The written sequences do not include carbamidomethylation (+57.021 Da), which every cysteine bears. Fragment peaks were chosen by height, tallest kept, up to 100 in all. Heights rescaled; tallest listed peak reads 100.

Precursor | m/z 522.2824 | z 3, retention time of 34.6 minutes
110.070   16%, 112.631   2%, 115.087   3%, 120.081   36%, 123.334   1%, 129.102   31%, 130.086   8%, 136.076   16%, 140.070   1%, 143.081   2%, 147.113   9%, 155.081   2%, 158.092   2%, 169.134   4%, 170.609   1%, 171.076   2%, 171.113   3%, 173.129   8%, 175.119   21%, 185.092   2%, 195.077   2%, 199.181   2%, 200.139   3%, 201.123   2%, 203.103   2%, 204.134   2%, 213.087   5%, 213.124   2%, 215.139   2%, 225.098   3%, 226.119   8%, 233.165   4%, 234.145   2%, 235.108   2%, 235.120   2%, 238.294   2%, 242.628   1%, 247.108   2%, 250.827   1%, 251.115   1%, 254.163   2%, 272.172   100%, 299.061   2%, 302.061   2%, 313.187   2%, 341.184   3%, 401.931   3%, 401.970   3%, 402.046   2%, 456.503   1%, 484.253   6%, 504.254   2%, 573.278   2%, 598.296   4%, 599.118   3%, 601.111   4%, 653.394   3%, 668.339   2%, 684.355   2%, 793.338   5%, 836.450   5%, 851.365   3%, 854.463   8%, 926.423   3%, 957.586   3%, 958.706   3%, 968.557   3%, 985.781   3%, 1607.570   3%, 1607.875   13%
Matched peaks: 175.12: y(1) +R | 272.17: y(2) +P | 484.25: y(4) +PD | 242.63: y(4)++ | 598.30: y(5) +N | 171.11: b(2) +IG | 854.46: b(8) | 158.09: y(1)-NH3 | 254.16: y(2)-H2O | 836.45: b(8)-H2O | 684.36: internal PVKEET
Peptide: IGPVKEETLNPDPR
Assignment confidence: 90%
Other possibilities: none in contention
PTMs: none
Intensity explained: 37%
Protein: procollagen-proline 4-dioxygenase (G4VTC9)
Location: 367-380
Species: Schistosoma mansoni
Neutral mass: 1563.825 Da
Order not shown by the fragments: I1-G2, P3-T8, P11-D12

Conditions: Taxonomy: Schistosoma mansoni. Recorded for this sample: material: esophageal fragment; time: adult, 45 days after mouse infection. The peptides come from proteins digested with trypsin.